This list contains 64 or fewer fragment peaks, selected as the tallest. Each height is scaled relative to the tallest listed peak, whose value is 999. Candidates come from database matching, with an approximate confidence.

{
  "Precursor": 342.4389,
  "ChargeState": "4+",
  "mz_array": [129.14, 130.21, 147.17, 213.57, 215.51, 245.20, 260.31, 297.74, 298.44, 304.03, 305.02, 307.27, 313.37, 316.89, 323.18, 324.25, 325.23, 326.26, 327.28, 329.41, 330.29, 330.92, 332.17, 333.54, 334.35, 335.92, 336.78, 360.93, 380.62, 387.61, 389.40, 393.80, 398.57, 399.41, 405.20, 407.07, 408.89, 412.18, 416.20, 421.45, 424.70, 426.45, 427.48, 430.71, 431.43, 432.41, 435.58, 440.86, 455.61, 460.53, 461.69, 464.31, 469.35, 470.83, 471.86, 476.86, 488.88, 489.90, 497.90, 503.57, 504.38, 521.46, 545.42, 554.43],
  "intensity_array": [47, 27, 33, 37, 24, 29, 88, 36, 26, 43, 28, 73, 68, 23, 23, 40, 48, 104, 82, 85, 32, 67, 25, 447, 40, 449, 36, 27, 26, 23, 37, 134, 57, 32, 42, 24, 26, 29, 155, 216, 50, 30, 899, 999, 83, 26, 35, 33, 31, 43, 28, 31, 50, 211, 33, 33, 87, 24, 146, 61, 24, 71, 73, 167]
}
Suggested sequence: STHAEKPGEGILK (near certain, 99%)
Molecular formula: C59H99N17O20
Matched intensity: 47%
Bond coverage: 8 of 12
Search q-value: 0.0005
Neutral mass: 1365.726 Da
Order not shown by the fragments: A4-E5, K6-E9
Fragment annotation: y1 (147.17), y2 (260.31), b3 (326.26), y11^3 (393.80), y8^2 (421.45), y12^3 (427.48), y4 (430.71), b10-H2O^2 (488.88), b10^2 (497.90), b11^2 (554.43)

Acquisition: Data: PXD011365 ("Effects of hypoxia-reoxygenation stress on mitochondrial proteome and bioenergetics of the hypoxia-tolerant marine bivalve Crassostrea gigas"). The biological source of the sample is Magallana gigas. Sample conditions: material: gill mitochondria; extract: phosphoprotein-enriched mitochondrial proteins. The digesting enzyme was trypsin. Fragment m/z values are accurate only to about 0.5.